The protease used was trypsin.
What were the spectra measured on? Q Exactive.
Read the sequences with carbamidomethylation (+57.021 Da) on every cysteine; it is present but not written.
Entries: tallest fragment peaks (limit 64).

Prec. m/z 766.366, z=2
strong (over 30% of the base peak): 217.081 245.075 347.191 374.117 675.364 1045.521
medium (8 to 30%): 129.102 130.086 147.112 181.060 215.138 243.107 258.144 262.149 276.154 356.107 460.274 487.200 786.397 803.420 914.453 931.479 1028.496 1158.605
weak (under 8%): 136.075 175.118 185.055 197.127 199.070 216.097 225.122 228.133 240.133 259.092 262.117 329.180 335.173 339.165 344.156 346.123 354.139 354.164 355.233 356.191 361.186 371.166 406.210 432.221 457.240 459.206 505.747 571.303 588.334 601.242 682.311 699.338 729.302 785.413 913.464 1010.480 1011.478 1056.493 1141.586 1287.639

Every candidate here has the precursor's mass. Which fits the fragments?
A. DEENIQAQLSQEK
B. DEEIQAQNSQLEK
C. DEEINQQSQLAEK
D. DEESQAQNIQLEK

(C)
Match counts for b and y ions: 10 for A, 8 for B, 16 for C and 6 for D.

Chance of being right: 0.99
Ion assignments: 129.10 y1-H2O+ | 130.09 y1-NH3+ | 147.11 y1+ | 216.10 int. QS | 217.08 a2+ | 228.13 int. IN | 243.11 int. NQ | 245.08 b2+ | 258.14 y2-H2O+ | 259.09 int. EE | 276.15 y2+ | 329.18 y3-H2O+ | 344.16 int. QQS | 346.12 a3+ | 347.19 y3+ | 356.11 b3-H2O+ | 356.19 int. INQ | 371.17 int. NQQ | 374.12 b3+ | 457.24 y8-H2O++ | 459.21 a4+ | 460.27 y4+ | 487.20 b4+ | 571.30 y5-NH3+ | 588.33 y5+ | 601.24 b5+ | 675.36 y6+ | 729.30 b6+ | 785.41 y7-H2O+ | 786.40 y7-NH3+ | 803.42 y7+ | 913.46 y8-H2O+ | 914.45 y8-NH3+ | 931.48 y8+ | 1028.50 y9-NH3+ | 1045.52 y9+ | 1141.59 y10-NH3+ | 1158.61 y10+ | 1287.64 y11+